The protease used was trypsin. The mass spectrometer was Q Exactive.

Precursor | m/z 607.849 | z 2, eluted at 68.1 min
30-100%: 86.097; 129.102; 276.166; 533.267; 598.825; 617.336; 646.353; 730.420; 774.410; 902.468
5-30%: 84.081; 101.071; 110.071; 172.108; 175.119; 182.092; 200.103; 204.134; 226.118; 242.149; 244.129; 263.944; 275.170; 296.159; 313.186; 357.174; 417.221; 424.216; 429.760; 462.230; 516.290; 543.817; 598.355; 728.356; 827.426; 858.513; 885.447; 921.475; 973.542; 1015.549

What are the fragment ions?
y1+ = 175.119, y5+ = 417.221, y6+ = 516.290, y7+ = 617.336, y8+ = 730.420, y9+ = 858.513, y9++ = 429.760, y10+ = 973.542, y11++ = 543.817, b3+ = 242.149, b4+ = 357.174, b6+ = 598.355, a2+ = 101.071, imm K-NH3 = 84.081, imm L/I = 86.097

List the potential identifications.
* GALDKLTVGGGAR (confidence 99%)